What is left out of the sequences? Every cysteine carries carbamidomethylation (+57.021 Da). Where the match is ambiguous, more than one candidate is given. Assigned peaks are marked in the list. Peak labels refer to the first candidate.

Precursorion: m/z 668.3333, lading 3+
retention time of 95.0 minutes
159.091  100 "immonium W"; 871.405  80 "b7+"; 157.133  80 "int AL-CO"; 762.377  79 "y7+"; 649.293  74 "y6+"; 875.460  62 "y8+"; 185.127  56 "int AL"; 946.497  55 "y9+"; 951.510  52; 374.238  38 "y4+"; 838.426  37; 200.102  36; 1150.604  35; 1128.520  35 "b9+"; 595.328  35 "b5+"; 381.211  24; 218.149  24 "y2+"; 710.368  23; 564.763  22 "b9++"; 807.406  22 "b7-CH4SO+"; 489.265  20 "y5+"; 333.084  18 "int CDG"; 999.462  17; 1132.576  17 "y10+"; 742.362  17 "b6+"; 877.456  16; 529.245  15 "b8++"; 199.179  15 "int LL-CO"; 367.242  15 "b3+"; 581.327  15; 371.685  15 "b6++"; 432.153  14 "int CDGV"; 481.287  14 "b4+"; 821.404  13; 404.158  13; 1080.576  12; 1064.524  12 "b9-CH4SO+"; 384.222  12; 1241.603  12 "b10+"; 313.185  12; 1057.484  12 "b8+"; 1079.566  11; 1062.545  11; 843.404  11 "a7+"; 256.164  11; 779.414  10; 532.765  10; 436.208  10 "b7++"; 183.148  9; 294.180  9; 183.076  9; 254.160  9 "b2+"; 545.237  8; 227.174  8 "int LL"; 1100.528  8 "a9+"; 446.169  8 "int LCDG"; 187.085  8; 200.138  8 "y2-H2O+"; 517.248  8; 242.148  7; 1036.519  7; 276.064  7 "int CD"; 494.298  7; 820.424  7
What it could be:
* RPINNM(+15.99)EWALLCDGVAK | firm, 99%
Monoisotopic mass: 2001.9765 Da
Share of listed intensity explained: 69%
Backbone bonds with an ion: 13 of 16
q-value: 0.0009
Precursor neutral mass: 2001.978 Da

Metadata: The digesting enzyme was trypsin. The data come from Q Exactive.